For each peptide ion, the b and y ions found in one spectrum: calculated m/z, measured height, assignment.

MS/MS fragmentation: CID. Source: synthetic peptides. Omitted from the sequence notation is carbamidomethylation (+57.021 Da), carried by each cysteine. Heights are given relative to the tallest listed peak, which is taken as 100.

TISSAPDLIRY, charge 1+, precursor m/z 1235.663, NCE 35
  451.266 (3) y(3)
  564.350 (100) y(4)
  679.377 (2) y(5)
  776.430 (14) y(6)
  785.404 (2) b(8)
  847.467 (12) y(7)
  898.488 (2) b(9)
  934.499 (11) y(8)
  1021.531 (8) y(9)
  1054.589 (48) b(10)
  1134.615 (5) y(10)

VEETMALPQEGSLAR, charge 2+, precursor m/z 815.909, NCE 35
  358.161 (1) b(3)
  503.294 (3) y(5)
  590.249 (5) b(5)
  632.336 (2) y(6)
  661.286 (9) b(6)
  701.853 (2) y(13) 2+
  760.395 (1) y(7)
  774.370 (35) b(7)
  857.448 (100) y(8)
  970.532 (26) y(9)
  999.482 (1) b(9)
  1041.569 (20) y(10)
  1128.524 (2) b(10)
  1172.609 (4) y(11)
  1273.657 (2) y(12)
  1456.699 (1) b(14)

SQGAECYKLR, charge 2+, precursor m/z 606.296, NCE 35
  175.119 (4) y(1)
  216.098 (13) b(2)
  273.119 (11) b(3)
  288.203 (13) y(2)
  344.156 (5) b(4)
  370.200 (2) y(5) 2+
  416.298 (13) y(3)
  434.721 (5) y(6) 2+
  470.239 (9) y(7) 2+
  473.199 (4) b(5)
  498.750 (99) y(8) 2+
  519.240 (2) b(9) 2+
  562.779 (9) y(9) 2+
  579.361 (74) y(4)
  633.230 (2) b(6)
  739.392 (38) y(5)
  796.293 (3) b(7)
  868.435 (40) y(6)
  924.388 (4) b(8)
  939.472 (15) y(7)
  996.493 (100) y(8)
  1037.472 (13) b(9)

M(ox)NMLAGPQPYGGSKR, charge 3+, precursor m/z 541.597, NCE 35
  175.119 (1) y(1)
  262.086 (3) b(2)
  382.706 (35) y(7) 2+
  393.126 (16) b(3)
  446.735 (3) y(8) 2+
  447.267 (3) y(4)
  495.262 (17) y(9) 2+
  504.289 (10) y(5)
  506.210 (15) b(4)
  523.773 (70) y(10) 2+
  559.291 (100) y(11) 2+
  577.247 (17) b(5)
  615.833 (90) y(12) 2+
  634.269 (8) b(6)
  667.352 (3) y(6)
  681.353 (2) y(13) 2+
  724.837 (1) b(14) 2+
  738.375 (5) y(14) 2+
  764.405 (32) y(7)
  859.380 (8) b(8)

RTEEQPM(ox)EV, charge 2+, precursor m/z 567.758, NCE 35
  247.129 (4) y(2)
  387.199 (3) b(3)
  394.164 (2) y(3)
  444.698 (7) b(7) 2+
  491.217 (81) y(4)
  509.219 (77) b(8) 2+
  516.241 (11) b(4)
  619.276 (8) y(5)
  644.300 (100) b(5)
  741.353 (1) b(6)
  748.318 (2) y(6)
  888.388 (22) b(7)
  1017.431 (5) b(8)

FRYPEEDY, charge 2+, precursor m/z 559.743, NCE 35
  182.081 (25) y(1)
  282.650 (2) b(4) 2+
  297.108 (23) y(2)
  304.177 (18) b(2)
  347.171 (1) b(5) 2+
  411.693 (15) b(6) 2+
  426.151 (5) y(3)
  467.240 (18) b(3)
  469.206 (100) b(7) 2+
  564.293 (3) b(4)
  652.246 (12) y(5)
  693.336 (19) b(5)
  815.309 (19) y(6)
  822.378 (50) b(6)
  937.405 (59) b(7)

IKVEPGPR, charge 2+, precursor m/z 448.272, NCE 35
  242.186 (23) b(2)
  329.193 (1) y(3)
  341.255 (11) b(3)
  391.730 (33) y(7) 2+
  426.246 (56) y(4)
  470.297 (13) b(4)
  555.289 (27) y(5)
  654.357 (100) y(6)

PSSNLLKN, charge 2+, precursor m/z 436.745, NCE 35
  133.061 (21) y(1)
  185.092 (24) b(2)
  244.166 (9) y(4) 2+
  261.156 (48) y(2)
  272.124 (18) b(3)
  370.719 (30) b(7) 2+
  374.240 (39) y(3)
  386.167 (15) b(4)
  487.324 (15) y(4)
  499.251 (30) b(5)
  601.367 (12) y(5)
  612.335 (100) b(6)
  688.399 (58) y(6)
  740.430 (79) b(7)
  775.431 (45) y(7)